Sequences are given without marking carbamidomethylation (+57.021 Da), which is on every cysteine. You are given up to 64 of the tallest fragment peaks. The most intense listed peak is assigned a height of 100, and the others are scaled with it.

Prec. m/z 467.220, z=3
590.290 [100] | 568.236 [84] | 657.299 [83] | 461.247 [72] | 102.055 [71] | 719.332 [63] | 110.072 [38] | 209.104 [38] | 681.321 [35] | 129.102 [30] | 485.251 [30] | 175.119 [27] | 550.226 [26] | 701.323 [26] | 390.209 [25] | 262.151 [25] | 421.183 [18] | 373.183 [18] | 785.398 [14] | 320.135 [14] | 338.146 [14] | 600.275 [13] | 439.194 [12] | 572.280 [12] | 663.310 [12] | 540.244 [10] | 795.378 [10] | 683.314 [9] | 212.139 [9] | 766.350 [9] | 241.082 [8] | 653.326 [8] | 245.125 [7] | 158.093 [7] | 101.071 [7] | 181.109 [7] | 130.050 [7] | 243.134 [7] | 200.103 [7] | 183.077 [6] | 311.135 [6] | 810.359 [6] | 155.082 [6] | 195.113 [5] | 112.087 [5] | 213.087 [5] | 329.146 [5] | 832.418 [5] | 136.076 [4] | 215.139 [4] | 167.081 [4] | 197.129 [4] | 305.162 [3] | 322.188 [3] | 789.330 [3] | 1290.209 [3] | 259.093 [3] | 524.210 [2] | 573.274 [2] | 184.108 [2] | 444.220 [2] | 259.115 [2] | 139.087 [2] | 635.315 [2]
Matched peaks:
ion	m/z
y1	175.12
y2	262.15
y3	390.21
y4	461.25
y5	590.29
y6	719.33
y7	832.42
b2	209.10
b3	338.15
b4	439.19
b5	568.24
b6	681.32
b7	810.36
y1-NH3	158.09
y2-NH3	245.13
y3-NH3	373.18
y4-NH3	444.22
y5-H2O	572.28
y6-H2O	701.32
b3-H2O	320.14
b4-H2O	421.18
b5-H2O	550.23
b6-H2O	663.31
a2	181.11
a5	540.24
a6	653.33
int(AQ)	200.10
int(EL-CO)	215.14
int(EE-H2O)	241.08
int(EL)	243.13
int(EE)	259.09
int(EAQ-H2O)	311.14
int(EAQ)	329.15
immonium Q	101.07
immonium E	102.06
immonium H	110.07
immonium R-NH3	112.09
First choice: HAETELEEAQSR (prob. 99%)
Chemical formula: C56H90N18O24 | Bond coverage: 10 of 11

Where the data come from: Organism of origin: Schistosoma mansoni. Recorded for this sample: material: esophageal fragment; time: adult, 45 days after mouse infection. Proteolysis: trypsin.